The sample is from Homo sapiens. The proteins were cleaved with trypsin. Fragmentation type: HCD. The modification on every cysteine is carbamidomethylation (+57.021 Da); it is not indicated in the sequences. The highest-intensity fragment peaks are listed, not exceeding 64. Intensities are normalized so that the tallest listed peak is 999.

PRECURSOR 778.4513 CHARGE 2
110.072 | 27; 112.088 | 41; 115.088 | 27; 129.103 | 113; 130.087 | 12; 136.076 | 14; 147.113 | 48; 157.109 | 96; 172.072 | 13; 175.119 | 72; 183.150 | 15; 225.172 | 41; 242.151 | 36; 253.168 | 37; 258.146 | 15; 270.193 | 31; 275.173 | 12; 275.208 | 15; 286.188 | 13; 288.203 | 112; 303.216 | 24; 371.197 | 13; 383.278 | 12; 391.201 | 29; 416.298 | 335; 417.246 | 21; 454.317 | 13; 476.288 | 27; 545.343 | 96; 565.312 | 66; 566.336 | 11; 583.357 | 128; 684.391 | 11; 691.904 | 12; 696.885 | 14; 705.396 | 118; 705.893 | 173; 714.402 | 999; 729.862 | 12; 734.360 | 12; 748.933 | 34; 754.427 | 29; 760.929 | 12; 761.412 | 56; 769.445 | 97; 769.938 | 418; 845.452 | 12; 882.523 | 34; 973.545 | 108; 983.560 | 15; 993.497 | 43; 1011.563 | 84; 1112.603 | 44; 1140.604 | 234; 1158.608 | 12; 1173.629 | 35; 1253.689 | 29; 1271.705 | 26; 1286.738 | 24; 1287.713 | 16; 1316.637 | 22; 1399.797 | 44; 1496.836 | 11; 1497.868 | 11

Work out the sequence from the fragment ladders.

The precursor appears at m/z 778.4513 with charge 2+; its neutral mass is 1554.888 Da.

Reading the y ions from the C-terminus, with water plus a proton (19.018) as the start:
y1 147.113: +128.095 = K
y2 303.216: +156.103 = R
y3 416.298: +113.082 = L/I
y4 545.343: +129.045 = E
y ion 973.545: +428.202 = a gap, left open
y ion 1173.629: +200.084 = a gap, perhaps A + E
y ion 1399.797: +226.168 = perhaps L/I + L/I
Subtract the last y ion from the whole peptide (MH+): 156.10 = R

Reading the b ions from the N-terminus, with a proton (1.007) as the start:
b2 270.193: +269.186 = a gap, perhaps L/I + R
b3 383.278: +113.085 = L/I
b4 454.317: +71.039 = A
b5 583.357: +129.040 = E
b7 754.427: +171.070 = a gap, perhaps G + N
b8 882.523: +128.096 = K
b9 1011.563: +129.040 = E
b10 1140.604: +129.041 = E
b11 1253.689: +113.085 = L/I
Difference between MH+ less water and the last b ion: 284.20 = a gap, perhaps K + R

Given the precursor mass, the b ion at 270.193 and the y ion at 1399.797 break bonds that are 113.09 apart: L/I

Together the steps give RLLAE[171.070 Da]KEELRK, with each open stretch written as its mass. Mass does not tell L from I, so L stands for either.

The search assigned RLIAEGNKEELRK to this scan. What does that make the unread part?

GN weighs 171.064, for the gap of 171.070.
The peptide's calculated mass is 1554.884 Da.

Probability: 99%
Fragment matches: 112.088 (Imm-R-NH3) | 129.103 (y1-H2O) | 130.087 (y1-NH3) | 147.113 (y1) | 172.072 (internal GN) | 253.168 (b2-NH3) | 258.146 (internal KE) | 270.193 (b2) | 286.188 (y2-NH3) | 303.216 (y2) | 371.197 (internal IAEG) | 383.278 (b3) | 416.298 (y3) | 454.317 (b4) | 545.343 (y4) | 566.336 (b5-NH3) | 583.357 (b5) | 696.885 (b12-NH3^2+) | 705.396 (b12^2+) | 705.893 (b12^2+ 13C) | 754.427 (b7) | 769.445 (p-H2O^2+) | 769.938 (p-NH3^2+) | 882.523 (b8) | 973.545 (y8) | 1011.563 (b9) | 1140.604 (b10) | 1173.629 (y10) | 1253.689 (b11) | 1399.797 (y12)